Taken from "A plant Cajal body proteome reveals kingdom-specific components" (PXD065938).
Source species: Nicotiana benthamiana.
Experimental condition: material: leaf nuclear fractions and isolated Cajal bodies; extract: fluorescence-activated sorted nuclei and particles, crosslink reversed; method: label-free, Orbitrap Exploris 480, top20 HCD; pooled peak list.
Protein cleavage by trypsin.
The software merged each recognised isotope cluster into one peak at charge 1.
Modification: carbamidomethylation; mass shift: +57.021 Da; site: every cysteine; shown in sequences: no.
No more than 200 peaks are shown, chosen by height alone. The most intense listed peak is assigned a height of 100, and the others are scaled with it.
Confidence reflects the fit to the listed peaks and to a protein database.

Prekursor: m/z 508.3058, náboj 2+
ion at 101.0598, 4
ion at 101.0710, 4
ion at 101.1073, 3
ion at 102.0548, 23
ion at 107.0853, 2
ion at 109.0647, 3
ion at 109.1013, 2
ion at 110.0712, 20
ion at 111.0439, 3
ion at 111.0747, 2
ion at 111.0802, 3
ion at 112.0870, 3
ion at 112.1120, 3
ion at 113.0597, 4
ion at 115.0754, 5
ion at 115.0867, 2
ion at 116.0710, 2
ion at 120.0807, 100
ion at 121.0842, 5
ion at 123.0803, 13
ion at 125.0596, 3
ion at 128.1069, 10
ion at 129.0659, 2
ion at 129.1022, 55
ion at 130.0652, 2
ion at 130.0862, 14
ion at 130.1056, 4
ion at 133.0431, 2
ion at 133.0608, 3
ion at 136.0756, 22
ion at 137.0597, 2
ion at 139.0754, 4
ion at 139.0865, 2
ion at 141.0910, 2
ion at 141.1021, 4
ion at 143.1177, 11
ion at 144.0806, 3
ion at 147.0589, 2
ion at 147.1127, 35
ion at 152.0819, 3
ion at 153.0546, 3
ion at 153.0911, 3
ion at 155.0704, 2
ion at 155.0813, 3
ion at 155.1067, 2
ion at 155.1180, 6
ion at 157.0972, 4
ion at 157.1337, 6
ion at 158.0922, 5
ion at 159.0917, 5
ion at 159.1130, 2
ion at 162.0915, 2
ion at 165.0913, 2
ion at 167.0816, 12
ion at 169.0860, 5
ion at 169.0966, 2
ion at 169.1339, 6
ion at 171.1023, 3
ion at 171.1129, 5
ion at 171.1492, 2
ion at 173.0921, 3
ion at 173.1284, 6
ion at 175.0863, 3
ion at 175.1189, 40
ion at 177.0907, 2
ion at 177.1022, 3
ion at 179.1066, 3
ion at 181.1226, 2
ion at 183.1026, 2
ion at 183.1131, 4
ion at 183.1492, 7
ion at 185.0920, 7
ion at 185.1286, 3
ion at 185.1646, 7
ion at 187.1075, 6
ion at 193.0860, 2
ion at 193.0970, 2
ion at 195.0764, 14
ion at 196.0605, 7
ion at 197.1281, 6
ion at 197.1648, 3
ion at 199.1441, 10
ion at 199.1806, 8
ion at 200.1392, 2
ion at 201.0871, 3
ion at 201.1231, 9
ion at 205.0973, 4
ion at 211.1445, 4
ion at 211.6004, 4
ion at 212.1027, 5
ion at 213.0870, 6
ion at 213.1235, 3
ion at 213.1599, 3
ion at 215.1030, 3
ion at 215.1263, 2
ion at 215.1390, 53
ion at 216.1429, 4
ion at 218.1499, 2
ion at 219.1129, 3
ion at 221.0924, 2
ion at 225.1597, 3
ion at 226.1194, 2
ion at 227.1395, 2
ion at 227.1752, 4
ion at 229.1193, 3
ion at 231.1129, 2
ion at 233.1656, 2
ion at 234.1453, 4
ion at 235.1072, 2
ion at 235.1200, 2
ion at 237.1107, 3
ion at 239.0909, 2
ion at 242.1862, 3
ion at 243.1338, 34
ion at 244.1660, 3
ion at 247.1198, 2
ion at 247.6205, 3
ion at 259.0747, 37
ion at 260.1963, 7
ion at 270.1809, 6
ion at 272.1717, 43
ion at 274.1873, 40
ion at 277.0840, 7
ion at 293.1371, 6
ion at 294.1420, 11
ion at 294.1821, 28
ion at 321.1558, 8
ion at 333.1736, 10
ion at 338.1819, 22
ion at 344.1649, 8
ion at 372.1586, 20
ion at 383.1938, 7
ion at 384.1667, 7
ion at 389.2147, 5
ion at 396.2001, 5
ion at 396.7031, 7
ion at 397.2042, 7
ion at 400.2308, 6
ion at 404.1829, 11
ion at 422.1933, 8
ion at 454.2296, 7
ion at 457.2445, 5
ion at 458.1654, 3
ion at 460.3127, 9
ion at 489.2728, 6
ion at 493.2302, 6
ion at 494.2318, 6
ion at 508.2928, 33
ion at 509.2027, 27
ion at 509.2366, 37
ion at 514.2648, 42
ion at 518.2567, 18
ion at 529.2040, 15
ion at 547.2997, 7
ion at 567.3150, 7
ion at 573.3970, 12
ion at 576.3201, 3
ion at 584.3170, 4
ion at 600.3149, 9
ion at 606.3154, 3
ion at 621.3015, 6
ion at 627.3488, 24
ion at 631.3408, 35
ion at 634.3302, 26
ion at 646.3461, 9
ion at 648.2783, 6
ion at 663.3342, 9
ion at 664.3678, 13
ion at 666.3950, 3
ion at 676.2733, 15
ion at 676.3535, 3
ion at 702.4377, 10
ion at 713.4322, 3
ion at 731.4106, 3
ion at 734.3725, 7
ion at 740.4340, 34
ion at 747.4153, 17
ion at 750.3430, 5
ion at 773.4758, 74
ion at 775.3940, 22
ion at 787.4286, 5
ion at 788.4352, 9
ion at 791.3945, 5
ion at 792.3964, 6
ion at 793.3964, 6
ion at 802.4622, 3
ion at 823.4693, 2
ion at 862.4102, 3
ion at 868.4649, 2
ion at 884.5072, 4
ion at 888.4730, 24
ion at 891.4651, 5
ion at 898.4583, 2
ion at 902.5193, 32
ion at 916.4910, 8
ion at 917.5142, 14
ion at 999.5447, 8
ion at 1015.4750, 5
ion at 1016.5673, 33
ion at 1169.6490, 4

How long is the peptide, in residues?
9 residues in total.

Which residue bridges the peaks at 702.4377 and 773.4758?
Delta = 71.0381; match: alanine (A) (residue mass 71.0371).

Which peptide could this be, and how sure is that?
LEAELSLLK
Chance of being right: 99%
Alternative assignments: none close

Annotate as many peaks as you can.
y1 = 147.1127, y2 = 260.1963, y4 = 460.3127, y5 = 573.3970, y6 = 702.4377, y7 = 773.4758, y8 = 902.5193, b2 = 243.1338, y1-H2O = 129.1022, y1-NH3 = 130.0862, y2-H2O = 242.1862, y8-H2O = 884.5072, a2 = 215.1390, imm K = 101.1073, imm E = 102.0548, y1-H2O 13C = 130.1056, a2 13C = 216.1429